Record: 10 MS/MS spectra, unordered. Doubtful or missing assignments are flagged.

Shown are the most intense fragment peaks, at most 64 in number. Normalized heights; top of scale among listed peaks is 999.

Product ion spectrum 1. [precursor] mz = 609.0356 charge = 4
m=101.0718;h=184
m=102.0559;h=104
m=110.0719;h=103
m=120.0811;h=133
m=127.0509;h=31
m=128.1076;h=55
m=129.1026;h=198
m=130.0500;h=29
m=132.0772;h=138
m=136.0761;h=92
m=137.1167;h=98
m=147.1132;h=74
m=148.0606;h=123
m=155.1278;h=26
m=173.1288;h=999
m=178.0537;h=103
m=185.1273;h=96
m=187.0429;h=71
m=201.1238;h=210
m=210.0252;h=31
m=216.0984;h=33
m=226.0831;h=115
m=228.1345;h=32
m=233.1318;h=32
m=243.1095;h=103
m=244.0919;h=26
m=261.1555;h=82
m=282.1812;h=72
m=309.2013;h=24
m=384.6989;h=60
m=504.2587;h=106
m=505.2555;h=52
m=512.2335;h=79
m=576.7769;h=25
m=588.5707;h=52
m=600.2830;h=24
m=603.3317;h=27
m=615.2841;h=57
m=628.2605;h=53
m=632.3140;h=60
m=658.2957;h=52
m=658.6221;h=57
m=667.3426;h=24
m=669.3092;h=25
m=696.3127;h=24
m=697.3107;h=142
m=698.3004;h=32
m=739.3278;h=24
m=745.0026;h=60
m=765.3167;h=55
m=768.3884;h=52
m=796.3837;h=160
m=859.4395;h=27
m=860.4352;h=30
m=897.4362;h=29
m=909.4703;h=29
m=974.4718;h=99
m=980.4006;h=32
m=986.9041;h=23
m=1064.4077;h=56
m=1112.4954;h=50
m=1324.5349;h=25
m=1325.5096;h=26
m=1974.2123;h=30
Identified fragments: 101.0718 Q immonium, 102.0559 E immonium, 110.0719 H immonium, 130.0500 y1-H2O+, 148.0606 y1+, 173.1288 a2+, 201.1238 b2+, 512.2335 internal ETR(+10.01)D, 628.2605 y5+, 745.0026 y19+++, 765.3167 y6+, 897.4362 b8+, 980.4006 y8+, 1064.4077 y9-NH3+, 1324.5349 y11+
Best candidate: TVETR(+10.01)DGQVINETSQHHDDLE (good)
Bonds covered: 7 of 20 | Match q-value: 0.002 | From protein: Vimentin (VIM, P08670)

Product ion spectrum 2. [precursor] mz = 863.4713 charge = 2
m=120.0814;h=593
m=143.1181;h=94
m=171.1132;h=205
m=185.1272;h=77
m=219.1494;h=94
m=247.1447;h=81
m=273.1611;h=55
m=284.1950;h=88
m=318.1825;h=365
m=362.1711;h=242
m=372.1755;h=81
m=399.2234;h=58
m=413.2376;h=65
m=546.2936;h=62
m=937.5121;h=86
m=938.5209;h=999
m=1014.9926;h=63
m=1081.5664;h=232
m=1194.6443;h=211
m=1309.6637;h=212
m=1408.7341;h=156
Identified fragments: 120.0814 F immonium, 143.1181 a2+, 171.1132 b2+, 185.1272 y1+, 318.1825 b3+, 1081.5664 y9+, 1194.6443 y10+, 1309.6637 y11+, 1408.7341 y12+
Best candidate: AVFVDLEPTVIDEIR(+10.01) (good)
Bonds covered: 6 of 14 | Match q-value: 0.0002 | From protein: Tubulin alpha-4A chain (TUBA4A, P68366)

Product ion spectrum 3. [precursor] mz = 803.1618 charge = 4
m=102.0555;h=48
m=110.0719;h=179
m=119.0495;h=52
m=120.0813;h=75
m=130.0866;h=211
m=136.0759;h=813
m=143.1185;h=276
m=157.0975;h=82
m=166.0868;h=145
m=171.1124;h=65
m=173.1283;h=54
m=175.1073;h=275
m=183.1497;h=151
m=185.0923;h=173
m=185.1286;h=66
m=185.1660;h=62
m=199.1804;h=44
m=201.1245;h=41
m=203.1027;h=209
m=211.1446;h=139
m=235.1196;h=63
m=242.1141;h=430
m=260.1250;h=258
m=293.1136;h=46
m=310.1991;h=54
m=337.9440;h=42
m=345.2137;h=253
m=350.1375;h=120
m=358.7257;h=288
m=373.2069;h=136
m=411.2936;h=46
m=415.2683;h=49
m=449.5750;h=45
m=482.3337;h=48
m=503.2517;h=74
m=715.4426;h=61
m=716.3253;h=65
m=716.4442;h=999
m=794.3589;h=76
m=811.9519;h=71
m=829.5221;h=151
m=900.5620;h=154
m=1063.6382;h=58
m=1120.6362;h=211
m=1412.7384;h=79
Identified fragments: 102.0555 E immonium, 110.0719 H immonium, 136.0759 Y immonium, 143.1185 internal GI-CO, 157.0975 internal GV, 171.1124 internal GI, 173.1283 internal VT-CO, 175.1073 a2+, 183.1497 internal PI-CO, 185.0923 b2-H2O+, 185.1286 y1+, 201.1245 internal VT, 203.1027 b2+, 211.1446 internal PI, 235.1196 internal PH, 242.1141 b3-H2O+, 260.1250 b3+, 293.1136 internal YE, 310.1991 y5++, 345.2137 a4+, 350.1375 internal YEG, 358.7257 y6++, 373.2069 b4+, 411.2936 y3+, 415.2683 y7++, 482.3337 y4+, 503.2517 internal PIYE, 716.3253 b7-H2O+, 716.4442 y6+, 794.3589 b16++, 811.9519 y14++, 829.5221 y7+, 900.5620 y8+, 1063.6382 y9+, 1120.6362 y10+, 1412.7384 y12+
Best candidate: TTGIVM(+15.99)DSGDGVTHTVPIYEGYALPHAILR(+10.01) (good)
Bonds covered: 14 of 29 | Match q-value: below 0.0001

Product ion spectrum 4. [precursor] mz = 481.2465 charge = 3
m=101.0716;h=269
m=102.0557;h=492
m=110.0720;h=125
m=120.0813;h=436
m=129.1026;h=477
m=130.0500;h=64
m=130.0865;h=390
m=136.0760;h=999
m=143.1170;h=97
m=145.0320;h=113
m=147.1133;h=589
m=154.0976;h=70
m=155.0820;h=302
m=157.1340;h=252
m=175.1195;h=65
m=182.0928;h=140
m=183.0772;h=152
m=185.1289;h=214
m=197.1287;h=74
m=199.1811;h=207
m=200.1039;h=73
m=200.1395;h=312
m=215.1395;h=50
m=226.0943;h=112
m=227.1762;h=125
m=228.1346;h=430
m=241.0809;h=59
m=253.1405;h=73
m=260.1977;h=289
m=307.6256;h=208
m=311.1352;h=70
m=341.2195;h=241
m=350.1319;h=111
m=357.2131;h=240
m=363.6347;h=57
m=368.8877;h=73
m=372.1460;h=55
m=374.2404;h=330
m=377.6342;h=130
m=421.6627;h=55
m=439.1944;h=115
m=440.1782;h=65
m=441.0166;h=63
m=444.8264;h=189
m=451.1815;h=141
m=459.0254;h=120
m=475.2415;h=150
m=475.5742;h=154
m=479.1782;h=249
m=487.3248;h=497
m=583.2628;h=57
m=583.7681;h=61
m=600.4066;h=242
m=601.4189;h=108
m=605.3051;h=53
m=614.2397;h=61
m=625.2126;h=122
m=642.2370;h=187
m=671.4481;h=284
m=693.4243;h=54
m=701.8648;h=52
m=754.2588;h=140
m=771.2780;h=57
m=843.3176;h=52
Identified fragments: 101.0716 a1+, 102.0557 E immonium, 129.1026 y1-H2O+, 130.0865 y1-NH3+, 136.0760 Y immonium, 147.1133 y1+, 157.1340 internal AL-CO, 182.0928 b2-H2O+, 183.0772 b2-NH3+, 185.1289 internal AL, 199.1811 internal LL-CO, 200.1039 b2+, 200.1395 internal LN-CO, 227.1762 internal LL, 228.1346 internal LN, 260.1977 y2+, 311.1352 b3-NH3+, 341.2195 internal LLN, 357.2131 y3-NH3+, 374.2404 y3+, 475.2415 precursor-H2O+++, 475.5742 precursor-NH3+++, 479.1782 b4+, 487.3248 y4+, 600.4066 y5+, 625.2126 b5-NH3+, 671.4481 y6+, 754.2588 b6-NH3+, 771.2780 b6+
Best candidate: QAQEYEALLNIK with a sodium ion in place of a proton (+21.982 Da) (unlocalised) (good)
From protein: Keratin, type I cytoskeletal 18 (KRT18, P05783)

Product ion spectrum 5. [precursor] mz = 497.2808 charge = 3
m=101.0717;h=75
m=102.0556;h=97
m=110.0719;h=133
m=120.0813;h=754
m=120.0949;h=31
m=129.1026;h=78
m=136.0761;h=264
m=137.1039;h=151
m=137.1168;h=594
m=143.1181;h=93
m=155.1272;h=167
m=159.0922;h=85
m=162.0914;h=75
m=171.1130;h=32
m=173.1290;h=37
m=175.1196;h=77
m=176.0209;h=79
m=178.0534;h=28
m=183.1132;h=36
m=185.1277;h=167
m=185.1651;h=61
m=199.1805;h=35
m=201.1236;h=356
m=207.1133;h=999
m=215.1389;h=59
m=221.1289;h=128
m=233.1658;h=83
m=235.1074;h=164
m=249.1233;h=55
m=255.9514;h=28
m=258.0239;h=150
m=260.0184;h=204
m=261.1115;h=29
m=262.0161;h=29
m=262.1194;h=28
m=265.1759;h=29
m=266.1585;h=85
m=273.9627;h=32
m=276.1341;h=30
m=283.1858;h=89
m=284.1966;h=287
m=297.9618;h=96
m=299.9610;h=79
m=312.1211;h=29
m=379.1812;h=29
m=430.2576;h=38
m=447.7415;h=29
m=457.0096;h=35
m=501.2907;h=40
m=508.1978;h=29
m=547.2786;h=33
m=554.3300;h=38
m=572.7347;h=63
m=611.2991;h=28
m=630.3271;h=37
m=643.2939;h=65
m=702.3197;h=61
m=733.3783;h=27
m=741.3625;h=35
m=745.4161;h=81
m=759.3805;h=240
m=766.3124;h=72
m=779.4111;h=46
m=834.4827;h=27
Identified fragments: 102.0556 E immonium, 120.0813 F immonium, 185.1277 y1+, 284.1966 y2+, 643.2939 y5+, 745.4161 precursor++, 779.4111 y6+
Best candidate: K(+8.01)LFNLSK(+8.01)EDDVR(+10.01) (tentative)

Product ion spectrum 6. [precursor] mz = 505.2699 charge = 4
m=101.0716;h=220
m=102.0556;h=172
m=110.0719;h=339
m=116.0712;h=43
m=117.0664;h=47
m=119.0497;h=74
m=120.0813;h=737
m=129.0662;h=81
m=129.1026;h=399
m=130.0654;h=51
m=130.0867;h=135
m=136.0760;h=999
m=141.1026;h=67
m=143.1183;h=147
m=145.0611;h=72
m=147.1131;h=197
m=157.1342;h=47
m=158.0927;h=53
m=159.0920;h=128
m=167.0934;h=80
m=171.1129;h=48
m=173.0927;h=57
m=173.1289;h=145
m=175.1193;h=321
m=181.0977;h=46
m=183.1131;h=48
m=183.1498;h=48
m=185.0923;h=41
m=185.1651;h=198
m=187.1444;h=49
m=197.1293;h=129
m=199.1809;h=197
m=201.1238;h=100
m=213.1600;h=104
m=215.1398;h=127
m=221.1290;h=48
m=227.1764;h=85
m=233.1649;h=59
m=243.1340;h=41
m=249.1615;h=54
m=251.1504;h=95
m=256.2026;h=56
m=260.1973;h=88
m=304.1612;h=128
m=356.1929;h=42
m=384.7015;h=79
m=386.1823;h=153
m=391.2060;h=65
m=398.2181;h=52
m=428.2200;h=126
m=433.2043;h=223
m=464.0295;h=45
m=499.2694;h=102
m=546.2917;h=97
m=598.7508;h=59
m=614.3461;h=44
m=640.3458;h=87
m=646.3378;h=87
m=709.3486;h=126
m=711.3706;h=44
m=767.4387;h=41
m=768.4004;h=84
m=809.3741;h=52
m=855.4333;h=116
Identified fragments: 101.0716 Q immonium, 102.0556 E immonium, 110.0719 H immonium, 117.0664 internal SG-CO, 120.0813 F immonium, 129.0662 internal GA, 129.1026 y1-H2O+, 130.0867 y1-NH3+, 136.0760 Y immonium, 145.0611 internal SG, 147.1131 y1+, 173.1289 internal LS-CO, 183.1131 internal LS-H2O, 199.1809 internal LL-CO, 201.1238 internal LS, 221.1290 a2+, 227.1764 internal LL, 251.1504 internal HI, 260.1973 y2+, 356.1929 y6++, 384.7015 y7++, 386.1823 b3+, 398.2181 internal FHI, 428.2200 y8++, 499.2694 b4+, 640.3458 y5+, 646.3378 b5+, 768.4004 y7+, 855.4333 y8+
Best candidate: TFHIFYQLLSGAGEH(+57.02)LK (tentative); alternatively TFHIFYQLLSGAGE(+57.02)HLK (speculative)
Same sequence; the site is what is uncertain.

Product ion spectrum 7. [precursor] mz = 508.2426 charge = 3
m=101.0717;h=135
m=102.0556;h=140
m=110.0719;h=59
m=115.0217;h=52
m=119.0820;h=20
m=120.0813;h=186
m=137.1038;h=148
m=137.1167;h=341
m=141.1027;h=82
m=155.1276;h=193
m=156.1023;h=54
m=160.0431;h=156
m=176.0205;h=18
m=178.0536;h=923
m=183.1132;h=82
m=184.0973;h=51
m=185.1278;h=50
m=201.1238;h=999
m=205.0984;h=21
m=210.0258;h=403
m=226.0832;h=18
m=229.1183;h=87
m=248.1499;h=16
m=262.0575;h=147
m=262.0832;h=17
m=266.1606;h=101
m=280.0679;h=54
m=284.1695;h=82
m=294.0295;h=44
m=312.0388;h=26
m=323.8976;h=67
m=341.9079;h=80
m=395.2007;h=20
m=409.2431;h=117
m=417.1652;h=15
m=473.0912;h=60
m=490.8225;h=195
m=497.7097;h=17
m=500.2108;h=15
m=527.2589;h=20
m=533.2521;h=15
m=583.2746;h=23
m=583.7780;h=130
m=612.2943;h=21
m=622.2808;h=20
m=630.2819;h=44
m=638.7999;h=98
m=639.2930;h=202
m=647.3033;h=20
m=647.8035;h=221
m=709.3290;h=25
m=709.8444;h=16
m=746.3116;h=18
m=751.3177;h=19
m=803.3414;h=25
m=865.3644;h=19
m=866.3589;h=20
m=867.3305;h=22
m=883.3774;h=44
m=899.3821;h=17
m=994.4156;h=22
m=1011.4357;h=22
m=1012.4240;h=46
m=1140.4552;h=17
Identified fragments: 101.0717 Q immonium, 102.0556 E immonium, 137.1167 y1-H2O+, 155.1276 y1+, 201.1238 a2+, 229.1183 b2+, 266.1606 y2-H2O+, 284.1695 y2+, 395.2007 y3-H2O+, 527.2589 y4+, 533.2521 y8++, 583.7780 y9++, 638.7999 y10-H2O++, 639.2930 y10-NH3++, 647.8035 y10++, 899.3821 y7+
Best candidate: DLQTR(+10.01)DEQNEEK(+8.01) (firm)
Bonds covered: 7 of 11 | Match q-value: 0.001 | From protein: Myosin-10 (MYH10, P35580)

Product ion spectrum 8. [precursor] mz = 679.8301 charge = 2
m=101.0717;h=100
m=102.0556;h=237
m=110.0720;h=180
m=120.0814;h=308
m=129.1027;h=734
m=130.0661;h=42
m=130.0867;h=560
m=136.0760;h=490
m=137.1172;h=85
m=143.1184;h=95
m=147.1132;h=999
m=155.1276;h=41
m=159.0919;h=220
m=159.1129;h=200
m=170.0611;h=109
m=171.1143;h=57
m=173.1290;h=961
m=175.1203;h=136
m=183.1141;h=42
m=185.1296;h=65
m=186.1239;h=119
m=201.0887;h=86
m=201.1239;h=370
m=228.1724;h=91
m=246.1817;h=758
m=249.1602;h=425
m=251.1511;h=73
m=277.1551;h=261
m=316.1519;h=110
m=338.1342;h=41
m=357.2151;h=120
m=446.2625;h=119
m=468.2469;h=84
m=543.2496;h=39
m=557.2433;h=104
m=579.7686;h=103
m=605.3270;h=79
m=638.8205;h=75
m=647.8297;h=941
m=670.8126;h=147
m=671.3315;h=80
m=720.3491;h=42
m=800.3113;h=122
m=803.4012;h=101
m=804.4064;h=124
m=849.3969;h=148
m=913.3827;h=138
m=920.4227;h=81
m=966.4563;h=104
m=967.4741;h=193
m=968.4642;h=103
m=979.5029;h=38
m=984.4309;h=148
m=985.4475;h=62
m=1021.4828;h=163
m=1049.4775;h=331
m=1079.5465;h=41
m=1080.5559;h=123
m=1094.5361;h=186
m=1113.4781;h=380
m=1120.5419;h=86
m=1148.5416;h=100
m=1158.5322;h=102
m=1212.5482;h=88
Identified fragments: 102.0556 E immonium, 129.1027 y1-H2O+, 130.0867 y1-NH3+, 147.1132 y1+, 173.1290 a2+, 183.1141 b2-H2O+, 185.1296 internal IA, 201.0887 internal AE, 201.1239 b2+, 228.1724 y2-H2O+, 246.1817 y2+, 316.1519 b3+, 338.1342 internal D(+21.98)SI, 357.2151 y3-H2O+, 446.2625 y4+, 579.7686 y10++, 647.8297 precursor-CH4SO++, 800.3113 b7+, 849.3969 b8-CH4SO+, 979.5029 y9-CH4SO+, 984.4309 b9+, 1049.4775 b10-CH4SO+, 1094.5361 y10-CH4SO+, 1113.4781 b10+, 1148.5416 b11-CH4SO+, 1158.5322 y10+, 1212.5482 b11+
Best candidate: SLDM(+15.99)DSIIAEVK and a sodium ion in place of a proton (+21.982 Da), position not fixed by the fragments (good)
From protein: Keratin, type II cytoskeletal 8 (KRT8, P05787)

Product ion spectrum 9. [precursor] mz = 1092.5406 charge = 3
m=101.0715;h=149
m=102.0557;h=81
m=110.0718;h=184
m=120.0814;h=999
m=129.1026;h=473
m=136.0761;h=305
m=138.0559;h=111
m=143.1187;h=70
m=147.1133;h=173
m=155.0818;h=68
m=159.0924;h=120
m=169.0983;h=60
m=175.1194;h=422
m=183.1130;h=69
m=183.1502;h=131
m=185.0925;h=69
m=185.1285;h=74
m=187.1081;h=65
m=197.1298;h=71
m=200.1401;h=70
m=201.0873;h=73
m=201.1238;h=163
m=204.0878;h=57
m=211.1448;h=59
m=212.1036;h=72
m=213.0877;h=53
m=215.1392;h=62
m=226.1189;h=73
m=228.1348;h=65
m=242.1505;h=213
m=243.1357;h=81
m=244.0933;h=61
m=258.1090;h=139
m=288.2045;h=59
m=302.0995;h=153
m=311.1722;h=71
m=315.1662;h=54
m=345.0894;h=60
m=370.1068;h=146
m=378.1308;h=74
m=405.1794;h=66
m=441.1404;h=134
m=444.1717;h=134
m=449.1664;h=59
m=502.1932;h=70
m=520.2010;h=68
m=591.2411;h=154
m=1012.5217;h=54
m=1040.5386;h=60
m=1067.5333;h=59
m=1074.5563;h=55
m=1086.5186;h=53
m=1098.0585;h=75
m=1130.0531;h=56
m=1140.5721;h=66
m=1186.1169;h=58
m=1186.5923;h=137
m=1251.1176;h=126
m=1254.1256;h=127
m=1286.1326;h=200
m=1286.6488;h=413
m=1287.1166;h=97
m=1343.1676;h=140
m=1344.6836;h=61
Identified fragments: 102.0557 E immonium, 120.0814 F immonium, 136.0761 Y immonium, 175.1194 y1+, 288.2045 y2+, 302.0995 internal DDA, 378.1308 internal FDD, 405.1794 b4+, 449.1664 internal AFDD, 502.1932 b5-H2O+, 520.2010 b5+, 591.2411 b6+, 1086.5186 precursor-H2O+++, 1098.0585 y19-CH4SO++, 1130.0531 y19++, 1186.5923 y20++, 1251.1176 y21++, 1286.6488 y22++, 1343.1676 y23++
Best candidate: AAFDDAIAELDTLSEESYKDSTLIM(+15.99)Q(+0.98)LLR (fair)

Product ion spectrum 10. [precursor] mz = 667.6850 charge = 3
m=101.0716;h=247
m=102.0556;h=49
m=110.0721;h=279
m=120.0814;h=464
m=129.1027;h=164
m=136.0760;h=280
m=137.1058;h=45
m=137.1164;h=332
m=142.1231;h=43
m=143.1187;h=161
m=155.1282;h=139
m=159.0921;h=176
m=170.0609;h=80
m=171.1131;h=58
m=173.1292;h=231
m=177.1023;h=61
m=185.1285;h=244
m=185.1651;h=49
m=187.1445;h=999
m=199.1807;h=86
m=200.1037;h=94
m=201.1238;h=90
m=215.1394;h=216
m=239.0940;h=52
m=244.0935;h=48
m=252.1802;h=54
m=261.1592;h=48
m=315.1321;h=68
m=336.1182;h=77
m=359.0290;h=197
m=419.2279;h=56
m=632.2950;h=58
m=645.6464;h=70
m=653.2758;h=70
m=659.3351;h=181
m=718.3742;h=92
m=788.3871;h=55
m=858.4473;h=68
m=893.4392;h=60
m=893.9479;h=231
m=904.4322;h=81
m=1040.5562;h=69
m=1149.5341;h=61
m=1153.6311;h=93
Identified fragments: 101.0716 Q immonium, 102.0556 E immonium, 120.0814 F immonium, 136.0760 Y immonium, 143.1187 internal GI-CO, 171.1131 internal GI, 173.1292 internal IS-CO, 185.1285 y1+, 187.1445 a2+, 200.1037 internal AQ, 201.1238 internal IS, 215.1394 b2+, 244.0935 internal QD, 315.1321 internal AQD, 336.1182 internal DYG, 419.2279 y3+, 718.3742 y6+, 858.4473 y15++, 893.9479 y16++, 904.4322 y8+, 1040.5562 y9+, 1153.6311 y10+
Best candidate: TIAQDYGVLK(+8.01)ADEGISFR(+10.01) (good)
Bonds covered: 8 of 17 | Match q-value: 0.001 | From protein: Peroxiredoxin-1 (PRDX1, Q06830)

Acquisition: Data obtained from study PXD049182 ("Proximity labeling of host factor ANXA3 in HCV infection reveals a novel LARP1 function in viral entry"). Recorded for this sample: organism: Homo sapiens; hepatitis C virus; strain: Huh7.5; material: cell lysate streptavidin pull-down; extract: biotinylated proteins, streptavidin enrichment, in-gel trypsin digest. Cleaved with trypsin. Measured on Q Exactive (HCD).